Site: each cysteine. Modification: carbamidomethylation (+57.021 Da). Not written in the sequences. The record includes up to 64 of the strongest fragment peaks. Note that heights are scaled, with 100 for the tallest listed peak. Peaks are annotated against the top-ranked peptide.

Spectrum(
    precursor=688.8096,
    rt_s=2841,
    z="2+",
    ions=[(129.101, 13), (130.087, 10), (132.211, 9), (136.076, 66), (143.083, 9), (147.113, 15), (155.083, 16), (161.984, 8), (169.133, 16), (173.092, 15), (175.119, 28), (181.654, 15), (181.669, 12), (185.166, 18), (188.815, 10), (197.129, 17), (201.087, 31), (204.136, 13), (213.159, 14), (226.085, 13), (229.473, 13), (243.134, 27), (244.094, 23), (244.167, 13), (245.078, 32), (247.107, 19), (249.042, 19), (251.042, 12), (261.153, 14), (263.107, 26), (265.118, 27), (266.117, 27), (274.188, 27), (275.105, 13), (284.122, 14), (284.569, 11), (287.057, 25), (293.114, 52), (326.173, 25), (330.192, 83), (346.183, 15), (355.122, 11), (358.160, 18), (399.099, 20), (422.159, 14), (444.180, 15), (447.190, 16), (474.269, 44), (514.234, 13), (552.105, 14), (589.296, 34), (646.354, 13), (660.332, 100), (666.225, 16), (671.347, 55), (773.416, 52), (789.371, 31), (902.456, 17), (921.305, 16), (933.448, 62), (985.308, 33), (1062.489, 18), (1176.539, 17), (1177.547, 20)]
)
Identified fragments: 175.119: y1 +R, 274.188: y2 +V, 474.269: y4 +AE, 589.296: y5 +D, 660.332: y6 +A, 773.416: y7 +L, 933.448: y8 +C, 1062.489: y9 +E, 1176.539: y10 +N, 201.087: b2 +AE, 173.092: a2, 1177.547: y10+i
Candidates:
1. AENECLADAEVR - 99%
Mods: only the fixed ones; Protein: Hypothetical arginine and alanine rich protein (Rv2802c, P71649); Position in protein: 221-232; Order not fixed by the main ion series: A1-E2, A9-E10

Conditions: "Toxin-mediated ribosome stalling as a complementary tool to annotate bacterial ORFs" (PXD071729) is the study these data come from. The origin of the sample is Mycobacterium tuberculosis H37Rv. Digestion of the proteins employed trypsin. MS/MS acquired on Orbitrap Eclipse.